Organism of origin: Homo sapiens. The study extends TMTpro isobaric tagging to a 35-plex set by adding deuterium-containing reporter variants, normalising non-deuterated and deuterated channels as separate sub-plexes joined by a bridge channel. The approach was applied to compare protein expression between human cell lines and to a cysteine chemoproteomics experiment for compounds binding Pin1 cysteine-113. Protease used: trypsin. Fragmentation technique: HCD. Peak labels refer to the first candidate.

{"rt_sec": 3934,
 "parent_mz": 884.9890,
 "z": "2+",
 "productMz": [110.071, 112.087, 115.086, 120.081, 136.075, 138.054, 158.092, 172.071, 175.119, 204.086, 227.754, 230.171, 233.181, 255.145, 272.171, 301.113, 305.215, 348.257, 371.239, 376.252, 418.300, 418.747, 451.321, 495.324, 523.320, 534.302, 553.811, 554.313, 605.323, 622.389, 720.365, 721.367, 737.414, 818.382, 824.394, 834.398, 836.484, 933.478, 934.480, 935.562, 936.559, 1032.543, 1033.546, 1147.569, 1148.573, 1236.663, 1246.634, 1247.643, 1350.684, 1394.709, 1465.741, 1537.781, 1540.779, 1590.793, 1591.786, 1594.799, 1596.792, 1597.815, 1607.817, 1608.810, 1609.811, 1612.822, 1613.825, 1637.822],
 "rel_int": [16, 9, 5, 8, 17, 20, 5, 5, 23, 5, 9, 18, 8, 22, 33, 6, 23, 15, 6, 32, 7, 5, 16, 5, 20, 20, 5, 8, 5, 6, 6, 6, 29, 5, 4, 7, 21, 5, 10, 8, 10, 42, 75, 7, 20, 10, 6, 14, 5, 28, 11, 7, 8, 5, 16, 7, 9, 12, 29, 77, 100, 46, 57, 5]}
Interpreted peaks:
immonium R-NH3: 112.087
immonium F: 120.081
immonium Y: 136.075
y1-NH3: 158.092
y1: 175.119
y2-NH3: 255.145
y2: 272.171
int NGE: 301.113
cleaved tag: 305.215
a1: 348.257
y3: 371.239
b1: 376.252
a2: 495.324
b2: 523.320
y4: 534.302
b3: 622.389
y6: 720.365
b4: 737.414
b5: 836.484
y8: 933.478
y9: 1032.543
y10: 1147.569
y11: 1246.634
What it could be:
1) (tmtpro)-AFVDVVNGEYVPR (prob. 90%)
PTMs: a TMTpro tag on the N-terminus | Molecular formula: C75[13C]7H126N18[15N]2O23 | Cleavages seen: 10 of 12 | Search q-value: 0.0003 | Precursor neutral mass: 1767.963 Da